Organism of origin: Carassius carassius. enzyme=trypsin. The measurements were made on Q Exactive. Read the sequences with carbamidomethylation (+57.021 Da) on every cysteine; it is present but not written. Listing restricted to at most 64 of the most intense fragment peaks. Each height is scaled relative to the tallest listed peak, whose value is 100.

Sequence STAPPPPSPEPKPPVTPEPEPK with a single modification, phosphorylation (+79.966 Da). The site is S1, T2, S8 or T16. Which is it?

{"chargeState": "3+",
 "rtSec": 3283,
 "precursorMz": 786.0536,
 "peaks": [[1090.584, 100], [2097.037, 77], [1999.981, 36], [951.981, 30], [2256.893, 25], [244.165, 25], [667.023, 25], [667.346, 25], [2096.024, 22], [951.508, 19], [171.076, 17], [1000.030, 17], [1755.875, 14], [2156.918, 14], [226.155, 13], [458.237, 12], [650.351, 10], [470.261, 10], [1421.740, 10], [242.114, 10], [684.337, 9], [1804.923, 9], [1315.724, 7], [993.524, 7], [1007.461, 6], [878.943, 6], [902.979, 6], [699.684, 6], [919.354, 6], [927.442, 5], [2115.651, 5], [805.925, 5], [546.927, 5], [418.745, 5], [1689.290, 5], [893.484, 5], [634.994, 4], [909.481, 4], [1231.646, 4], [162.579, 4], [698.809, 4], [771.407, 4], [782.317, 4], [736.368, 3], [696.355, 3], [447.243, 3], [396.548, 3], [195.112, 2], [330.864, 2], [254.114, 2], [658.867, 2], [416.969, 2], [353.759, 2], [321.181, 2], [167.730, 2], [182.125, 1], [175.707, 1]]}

Fits S8, not T2: y18 at 1999.981 and y19 at 2097.037. y18 at 1999.981 and y19 at 2097.037 will fit S8 but will not fit S1. Modification at S8 explains y9 at 993.524, y10 at 1090.584 and y12 at 1315.724; modification at T16 does not. So it is S8: STAPPPPS[Phospho]PEPKPPVTPEPEPK.

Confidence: very strong
Matched peaks:
244.165,y2
470.261,y4
696.355,y6
993.524,y9
1090.584,y10
1315.724,y12
771.407,y14^2
1999.981,y18
2097.037,y19
699.684,y19^3
226.155,y2-H2O
805.925,y15-H3PO4^2
1804.923,y17-H3PO4
902.979,y17-H3PO4^2
951.508,y18-H3PO4^2
1000.030,y19-H3PO4^2
171.076,b2-H2O
242.114,b3-H2O
195.112,int PP